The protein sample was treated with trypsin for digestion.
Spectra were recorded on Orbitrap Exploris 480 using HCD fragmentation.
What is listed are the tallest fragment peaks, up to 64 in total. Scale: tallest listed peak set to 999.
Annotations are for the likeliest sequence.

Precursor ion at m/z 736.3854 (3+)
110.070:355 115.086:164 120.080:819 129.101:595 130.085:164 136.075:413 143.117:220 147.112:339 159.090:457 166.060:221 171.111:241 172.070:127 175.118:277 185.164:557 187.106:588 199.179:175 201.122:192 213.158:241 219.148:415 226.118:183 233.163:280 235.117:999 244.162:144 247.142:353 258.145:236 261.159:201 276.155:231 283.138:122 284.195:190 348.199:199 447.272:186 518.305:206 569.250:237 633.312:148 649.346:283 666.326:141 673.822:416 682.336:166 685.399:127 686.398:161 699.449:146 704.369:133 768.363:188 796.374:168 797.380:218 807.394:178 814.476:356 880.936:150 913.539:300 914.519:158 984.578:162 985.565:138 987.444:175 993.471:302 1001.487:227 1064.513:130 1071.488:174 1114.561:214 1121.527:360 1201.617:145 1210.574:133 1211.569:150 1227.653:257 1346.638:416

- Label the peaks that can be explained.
  y1: 147.11
y2: 276.16
y6: 807.39
y7: 993.47
y8: 1064.51
y9: 1121.53
y11: 1346.64
y11^2: 673.82
y15^2: 880.94
y16^3: 633.31
b2: 213.16
b4: 447.27
y1-H2O: 129.10
y1-NH3: 130.09
y2-H2O: 258.15
a2: 185.16
internal PQG: 283.14
internal LVA: 284.20
internal IPH: 348.20
internal PHLVA: 518.31
internal PHLVAM: 649.35
immonium H: 110.07
immonium Y: 136.08
immonium W: 159.09

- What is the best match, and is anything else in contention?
  1) VIPHLVAMPQGAWYRPDEK | 99%